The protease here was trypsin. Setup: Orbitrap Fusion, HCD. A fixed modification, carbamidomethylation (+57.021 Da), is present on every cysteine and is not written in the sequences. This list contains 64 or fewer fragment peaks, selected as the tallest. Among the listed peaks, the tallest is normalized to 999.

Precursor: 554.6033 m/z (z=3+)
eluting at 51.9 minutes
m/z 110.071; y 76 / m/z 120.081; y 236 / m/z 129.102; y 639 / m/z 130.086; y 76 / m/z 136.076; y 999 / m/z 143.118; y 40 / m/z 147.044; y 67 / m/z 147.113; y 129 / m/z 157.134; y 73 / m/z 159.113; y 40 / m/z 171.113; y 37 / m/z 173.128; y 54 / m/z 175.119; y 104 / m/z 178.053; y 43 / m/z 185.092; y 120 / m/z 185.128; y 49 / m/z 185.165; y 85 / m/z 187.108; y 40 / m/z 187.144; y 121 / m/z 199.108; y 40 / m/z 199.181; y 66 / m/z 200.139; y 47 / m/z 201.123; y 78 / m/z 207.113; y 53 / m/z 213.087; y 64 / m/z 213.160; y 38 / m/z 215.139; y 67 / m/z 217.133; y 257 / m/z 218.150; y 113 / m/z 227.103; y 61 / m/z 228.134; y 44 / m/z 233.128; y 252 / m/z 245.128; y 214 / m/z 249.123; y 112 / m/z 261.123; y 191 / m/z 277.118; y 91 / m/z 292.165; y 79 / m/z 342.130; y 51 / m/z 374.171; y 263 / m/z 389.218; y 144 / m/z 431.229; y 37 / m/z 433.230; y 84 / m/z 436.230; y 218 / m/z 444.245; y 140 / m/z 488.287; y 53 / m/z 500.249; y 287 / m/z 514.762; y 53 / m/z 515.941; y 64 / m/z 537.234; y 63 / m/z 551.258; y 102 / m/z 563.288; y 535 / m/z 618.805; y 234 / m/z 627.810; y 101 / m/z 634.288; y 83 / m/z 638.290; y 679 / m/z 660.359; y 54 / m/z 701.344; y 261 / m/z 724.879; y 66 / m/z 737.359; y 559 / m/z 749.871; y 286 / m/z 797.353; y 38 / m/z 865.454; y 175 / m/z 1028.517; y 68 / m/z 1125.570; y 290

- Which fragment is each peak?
  immonium F = 120.081; immonium Y = 136.076; int VS-CO = 159.113; y1 = 175.119; int VS = 187.108; int EP-CO = 199.108; int PF-CO = 217.133; int EP = 227.103; a2 = 233.128; int PF = 245.128; int FE-CO = 249.123; b2 = 261.123; int FE = 277.118; int YK = 292.165; int PFE = 374.171; int PYK = 389.218; y7^2 = 433.230; y3 = 436.230; int PYKV = 488.287; y12^3 = 500.249; y8^2 = 514.762; b4 = 537.234; y4 = 551.258; y9^2 = 563.288; y10-H2O^2 = 618.805; y10^2 = 627.810; b5 = 634.288; y5 = 638.290; y11^2 = 701.344; y6 = 737.359; y12^2 = 749.871; b6 = 797.353; y7 = 865.454; y8 = 1028.517; y9 = 1125.570

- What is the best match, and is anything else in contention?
  YPFEPYKVSDNFR (prob. 0.99)